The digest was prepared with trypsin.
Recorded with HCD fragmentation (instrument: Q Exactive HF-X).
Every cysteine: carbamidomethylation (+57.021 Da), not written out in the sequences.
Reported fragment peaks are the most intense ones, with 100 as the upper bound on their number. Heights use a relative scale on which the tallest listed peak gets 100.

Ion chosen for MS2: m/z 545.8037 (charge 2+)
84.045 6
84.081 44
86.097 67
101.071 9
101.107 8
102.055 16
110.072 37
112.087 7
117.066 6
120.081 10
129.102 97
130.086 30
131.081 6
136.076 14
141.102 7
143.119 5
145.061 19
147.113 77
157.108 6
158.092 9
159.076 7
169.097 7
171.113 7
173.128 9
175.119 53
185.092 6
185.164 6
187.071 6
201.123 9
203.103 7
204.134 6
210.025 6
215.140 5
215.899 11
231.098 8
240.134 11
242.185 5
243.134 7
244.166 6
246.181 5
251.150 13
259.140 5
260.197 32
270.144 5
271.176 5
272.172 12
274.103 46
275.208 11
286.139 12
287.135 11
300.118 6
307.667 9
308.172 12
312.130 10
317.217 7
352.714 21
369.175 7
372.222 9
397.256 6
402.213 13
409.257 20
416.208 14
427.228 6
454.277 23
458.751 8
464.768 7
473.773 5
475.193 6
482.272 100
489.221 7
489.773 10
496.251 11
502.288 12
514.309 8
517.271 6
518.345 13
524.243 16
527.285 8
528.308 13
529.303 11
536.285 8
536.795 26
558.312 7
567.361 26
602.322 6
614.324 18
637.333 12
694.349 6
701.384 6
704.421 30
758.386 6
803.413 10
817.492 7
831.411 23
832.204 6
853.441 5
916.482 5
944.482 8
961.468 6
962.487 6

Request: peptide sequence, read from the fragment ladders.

The uncharged mass of the precursor at m/z 545.8037 (2+) is 1089.593 Da.

Reading from the C-terminal end, the y series starts at water plus a proton (19.018):
y1 147.113: +128.095 = K
y2 260.197: +113.084 = L/I
y3 397.256: +137.059 = H
y4 454.277: +57.021 = G
y5 567.361: +113.084 = L/I
y6 704.421: +137.060 = H
From the end of the y ladder to the whole peptide (MH+): 386.18 = a gap (residues unknown)

b series | from N-terminus | start H+ (1.007):
b2 145.061: +144.054 = a gap, perhaps G + S
b3 274.103: +129.042 = E
b5 524.243: +250.140 = a gap, perhaps H + L/I
b6 637.333: +113.090 = L/I
b7 694.349: +57.016 = G
b8 831.411: +137.062 = H
Last b ion to MH+ minus water: 241.18 = a gap, perhaps K + L/I

Joining the ladders at b 274.103 and y 704.421: 113.08 = L/I

Partial sequence: (144.054 Da)ELHLGHLK. Any L could be I.

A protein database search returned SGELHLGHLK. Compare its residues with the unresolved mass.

144.054: SG, 144.053 by calculation
Total: 1089.593 Da calculated, 1089.593 Da from the precursor.

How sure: 0.99
Peak labels: y1 147.113; y2 260.197; y3 397.256; y4 454.277; y5 567.361; y6 704.421; y6++ 352.714; y7++ 409.257; y8++ 473.773; y9++ 502.288; b2 145.061; b3 274.103; b5 524.243; b6 637.333; b7 694.349; b8 831.411; b8++ 416.208; y1-H2O 129.102; y1-NH3 130.086; y2-H2O 242.185; y8-H2O++ 464.768; b4-H2O 369.175; a2 117.066; a5 496.251; a8 803.413; p-H2O++ 536.795; internal LG-CO 143.119; internal GE-CO 159.076; internal LG 171.113; internal GE 187.071; internal EL-CO 215.140; internal EL 243.134; internal LH 251.150; internal HLG 308.172; immonium E-H2O 84.045; immonium K-NH3 84.081; immonium L/I 86.097; immonium K 101.107; immonium E 102.055; immonium H 110.072